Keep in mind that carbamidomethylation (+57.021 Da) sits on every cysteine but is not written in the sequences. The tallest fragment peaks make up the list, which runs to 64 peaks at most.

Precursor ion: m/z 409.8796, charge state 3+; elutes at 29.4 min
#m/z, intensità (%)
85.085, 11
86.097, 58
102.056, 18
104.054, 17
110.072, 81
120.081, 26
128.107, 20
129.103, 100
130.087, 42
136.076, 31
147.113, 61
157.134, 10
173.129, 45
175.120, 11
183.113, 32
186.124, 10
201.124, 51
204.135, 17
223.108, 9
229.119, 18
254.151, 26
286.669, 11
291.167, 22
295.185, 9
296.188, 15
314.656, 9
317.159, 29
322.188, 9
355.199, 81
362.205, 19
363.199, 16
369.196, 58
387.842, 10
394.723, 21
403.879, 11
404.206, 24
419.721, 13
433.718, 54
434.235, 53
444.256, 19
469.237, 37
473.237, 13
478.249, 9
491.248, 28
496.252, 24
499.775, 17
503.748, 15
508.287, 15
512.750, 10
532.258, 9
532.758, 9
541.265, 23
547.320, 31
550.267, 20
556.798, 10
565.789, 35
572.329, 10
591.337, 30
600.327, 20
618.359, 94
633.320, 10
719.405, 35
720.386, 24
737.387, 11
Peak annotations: 102.056: imm E, 110.072: imm H, 120.081: imm F, 129.103: y1-H2O, 130.087: y1-NH3, 147.113: y1, 186.124: y2-H2O, 204.135: y2, 291.167: y3, 314.656: y6++, 362.205: y4, 369.196: b6++, 403.879: precursor-H2O+++, 404.206: precursor-NH3+++, 433.718: b7++, 469.237: b8++, 473.237: y5-H2O, 491.248: y5, 503.748: b9-H2O++, 512.750: b9++, 532.258: b10-H2O++, 532.758: b10-H2O++ M+1, 541.265: b10++, 565.789: y10++, 572.329: a5, 600.327: b5, 737.387: b6
ID: PFRQAHEASGK (very strong)
Calculated monoisotopic mass: 1226.6156 Da
Matched intensity: 45%
Bonds covered: 7 of 10
Protein match: Argininosuccinate lyase (Asl, Q91YI0)
Protein positions: 383-393
Neutral mass: 1226.617 Da

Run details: organism=Mus musculus. Recorded for this sample: material: primary hepatocytes; genotype: liver-specific Cluh knockout. The peptides result from digestion with trypsin. Note that the data were acquired on Q Exactive with HCD fragmentation.